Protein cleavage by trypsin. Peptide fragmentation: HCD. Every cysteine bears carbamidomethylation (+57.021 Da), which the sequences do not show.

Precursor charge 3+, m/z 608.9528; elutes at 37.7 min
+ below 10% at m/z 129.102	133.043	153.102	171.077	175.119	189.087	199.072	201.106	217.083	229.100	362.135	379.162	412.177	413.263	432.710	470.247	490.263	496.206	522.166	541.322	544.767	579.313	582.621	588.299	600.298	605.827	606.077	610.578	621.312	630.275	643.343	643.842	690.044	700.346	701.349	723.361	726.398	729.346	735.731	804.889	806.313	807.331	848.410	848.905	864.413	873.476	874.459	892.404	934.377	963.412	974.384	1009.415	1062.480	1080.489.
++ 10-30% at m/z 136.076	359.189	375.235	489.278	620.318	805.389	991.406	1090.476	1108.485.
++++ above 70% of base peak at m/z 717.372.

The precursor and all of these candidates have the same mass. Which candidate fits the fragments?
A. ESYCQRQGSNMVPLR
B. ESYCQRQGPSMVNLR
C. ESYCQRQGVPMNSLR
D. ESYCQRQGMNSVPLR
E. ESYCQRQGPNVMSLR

Selected: C, ESYCQRQGVPMNSLR.

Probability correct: 99%
Matched peaks: y1 +R at 175.119, y3 +SL at 375.235, y4 +N at 489.278, y5 +M at 620.318, y6 +P at 717.372, y6++ at 359.189, y10++ at 579.313, y11++ +Q at 643.343, y12++ +C at 723.361, y13++ +Y at 804.889, y14++ +S at 848.410, b2 +ES at 217.083, b8 at 1009.415, b9 +V at 1108.485, y6-NH3 at 700.346, b2-H2O at 199.072, b3-H2O at 362.135, b4-H2O at 522.166, b7-H2O at 934.377, b8-H2O at 991.406, b8-H2O++ at 496.206, b9-H2O at 1090.476, a2 at 189.087, a9 at 1080.489, internal-PM-CO at 201.106, internal-PM at 229.100, internal-QRQG at 470.247, imm(C(cam)) at 133.043, imm(Y) at 136.076, y11++ iso1 at 643.842, y13++ iso1 at 805.389, y14++ iso1 at 848.905